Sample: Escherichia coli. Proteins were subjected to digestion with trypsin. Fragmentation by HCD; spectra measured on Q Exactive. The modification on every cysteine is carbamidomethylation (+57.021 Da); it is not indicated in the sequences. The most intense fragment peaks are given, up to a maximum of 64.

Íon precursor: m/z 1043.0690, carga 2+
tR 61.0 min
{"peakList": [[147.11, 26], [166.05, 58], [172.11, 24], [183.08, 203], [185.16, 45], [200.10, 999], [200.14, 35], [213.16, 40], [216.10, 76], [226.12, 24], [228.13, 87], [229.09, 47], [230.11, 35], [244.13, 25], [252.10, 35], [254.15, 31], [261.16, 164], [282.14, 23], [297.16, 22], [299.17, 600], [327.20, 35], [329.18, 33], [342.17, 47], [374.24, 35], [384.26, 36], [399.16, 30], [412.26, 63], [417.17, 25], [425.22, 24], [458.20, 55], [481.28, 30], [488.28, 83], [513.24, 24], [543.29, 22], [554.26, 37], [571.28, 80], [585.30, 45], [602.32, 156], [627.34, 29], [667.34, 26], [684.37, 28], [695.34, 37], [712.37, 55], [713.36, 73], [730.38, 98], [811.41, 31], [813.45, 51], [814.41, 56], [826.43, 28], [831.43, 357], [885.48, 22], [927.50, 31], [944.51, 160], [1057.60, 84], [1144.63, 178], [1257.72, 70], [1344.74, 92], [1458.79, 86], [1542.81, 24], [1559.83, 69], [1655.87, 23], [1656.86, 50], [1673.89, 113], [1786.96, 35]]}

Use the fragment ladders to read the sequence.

The uncharged mass of the precursor at m/z 1043.0690 (2+) is 2084.123 Da.

y ladder, read from the C-terminal end, beginning with water plus a proton (19.018):
y1 147.11: +128.09 = K
y2 261.16: +114.05 = N
y3 374.24: +113.08 = L/I
y4 488.28: +114.04 = N
y5 602.32: +114.04 = N
y6 730.38: +128.06 = Q
y7 831.43: +101.05 = T
y8 944.51: +113.08 = L/I
y9 1057.60: +113.09 = L/I
y10 1144.63: +87.03 = S
y11 1257.72: +113.09 = L/I
y12 1344.74: +87.02 = S
y13 1458.79: +114.05 = N
y14 1559.83: +101.04 = T
y15 1673.89: +114.06 = N
y16 1786.96: +113.07 = L/I
End of the y ladder to MH+: 298.17 = a gap that this step does not resolve

b ladder as read from the N-terminus, with a proton (1.007) as the base:
b2 200.10: +199.09 = perhaps A + Q (order unknown)
b3 299.17: +99.07 = V
b4 412.26: +113.09 = L/I
b6 627.34: +215.08 = perhaps N + T, or Q + S (order unknown)

Combined: [199.09]VLNTNSLSLLTQNNLNK. These steps give only the mass of each gap. Read L as L or I.

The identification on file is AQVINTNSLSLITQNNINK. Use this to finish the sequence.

AQ accounts for the 199.09 gap (calc. 199.096).
Whole peptide: calculated 2084.123 Da, measured 2084.123.

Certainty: almost certain, 99%
Explained peaks: 147.11 y1, 261.16 y2, 374.24 y3, 488.28 y4, 602.32 y5, 730.38 y6, 831.43 y7, 944.51 y8, 1057.60 y9, 1144.63 y10, 1257.72 y11, 1344.74 y12, 1458.79 y13, 1559.83 y14, 1673.89 y15, 1786.96 y16, 200.10 b2, 299.17 b3, 412.26 b4, 627.34 b6, 244.13 y2-NH3, 585.30 y5-NH3, 713.36 y6-NH3, 814.41 y7-NH3, 927.50 y8-NH3, 1542.81 y14-NH3, 1655.87 y15-H2O, 1656.86 y15-NH3, 183.08 b2-NH3, 282.14 b3-NH3, 172.11 a2, 384.26 a4, 185.16 internal VI-CO, 200.14 internal QV-CO, 213.16 internal VI, 216.10 internal NT, 228.13 internal QV, 229.09 internal NN, 230.11 internal TQ, 327.20 internal VIN, 329.18 internal INT, 342.17 internal NNI, 417.17 internal NTNS, 458.20 internal TQNN